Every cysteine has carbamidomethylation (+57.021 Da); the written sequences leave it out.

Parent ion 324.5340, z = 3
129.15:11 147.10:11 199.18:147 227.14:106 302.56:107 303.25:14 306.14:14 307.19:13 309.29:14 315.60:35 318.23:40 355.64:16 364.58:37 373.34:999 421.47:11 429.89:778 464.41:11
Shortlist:
#1 ILGNGKLEK [90%]
Modified residues: none; Formula: C43H78N12O13; Monoisotopic mass: 970.5811 Da; Mass error: -1.0 ppm; Intensity explained: 86%; Cleavages seen: 2 of 8; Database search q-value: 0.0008; From protein: Large ribosomal subunit protein uL15 (rplO, P19946); Taxon: Bacillus subtilis
Matched peaks: 373.34 y7 2+; 429.89 y8 2+; 227.14 b2; 199.18 a2

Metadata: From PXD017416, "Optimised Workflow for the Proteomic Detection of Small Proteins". Species: Bacillus subtilis subsp. subtilis str. 168. Conditions of this sample: strain: 168 trp+; material: cells; extract: Lys-C digest; method: LTQ Orbitrap Elite, CID. Note that fragmentation was by CID. Fragments were measured at unit resolution, so match them within 0.5 m/z.